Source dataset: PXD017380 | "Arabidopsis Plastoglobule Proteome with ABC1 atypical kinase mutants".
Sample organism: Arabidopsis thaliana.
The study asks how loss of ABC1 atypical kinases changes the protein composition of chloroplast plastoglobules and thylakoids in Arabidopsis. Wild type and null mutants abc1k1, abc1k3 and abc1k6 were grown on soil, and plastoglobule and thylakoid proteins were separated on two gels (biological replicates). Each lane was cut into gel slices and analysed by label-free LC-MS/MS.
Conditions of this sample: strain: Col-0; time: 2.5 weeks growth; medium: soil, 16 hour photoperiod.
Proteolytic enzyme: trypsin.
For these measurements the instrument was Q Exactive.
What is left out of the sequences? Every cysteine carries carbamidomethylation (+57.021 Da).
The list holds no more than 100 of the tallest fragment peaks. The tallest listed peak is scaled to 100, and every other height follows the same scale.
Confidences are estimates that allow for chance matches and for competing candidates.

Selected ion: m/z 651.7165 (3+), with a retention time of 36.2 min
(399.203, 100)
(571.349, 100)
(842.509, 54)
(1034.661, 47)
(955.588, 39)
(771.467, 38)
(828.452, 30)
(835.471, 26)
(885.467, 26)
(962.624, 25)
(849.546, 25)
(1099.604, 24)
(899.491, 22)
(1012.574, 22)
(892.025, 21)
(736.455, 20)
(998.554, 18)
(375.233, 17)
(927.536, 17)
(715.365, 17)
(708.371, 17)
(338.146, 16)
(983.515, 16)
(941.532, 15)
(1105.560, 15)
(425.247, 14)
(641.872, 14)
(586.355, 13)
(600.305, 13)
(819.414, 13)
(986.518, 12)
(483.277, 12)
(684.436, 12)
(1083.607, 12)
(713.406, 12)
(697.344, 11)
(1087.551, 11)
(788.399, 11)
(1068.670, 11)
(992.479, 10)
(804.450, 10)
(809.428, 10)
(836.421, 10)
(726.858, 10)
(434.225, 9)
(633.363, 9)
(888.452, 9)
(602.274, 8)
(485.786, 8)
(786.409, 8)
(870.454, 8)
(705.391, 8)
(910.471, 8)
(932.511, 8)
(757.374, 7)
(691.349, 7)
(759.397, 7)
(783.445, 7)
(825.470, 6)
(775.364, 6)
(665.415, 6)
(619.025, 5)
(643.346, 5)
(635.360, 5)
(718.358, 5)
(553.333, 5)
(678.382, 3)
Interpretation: VAIDDKDKILASIPVDLK [0.99]
Modifications: none | Molecular formula: C88H153N21O28 | Precursor error: +4.2 ppm | Share of listed intensity explained: 36% | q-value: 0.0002
Assignments: {"y3+": 375.233, "b8-H2O++": 434.225, "y5-H2O+": 553.333, "y5+": 571.349, "b12++": 635.360, "y6+": 684.436, "b7+": 757.374, "y7+": 771.467, "y8-NH3+": 825.470, "y15++": 835.471, "y8+": 842.509, "b8+": 885.467, "y16++": 892.025, "y17++": 927.536, "y9+": 955.588, "b9+": 998.554, "y10+": 1068.670}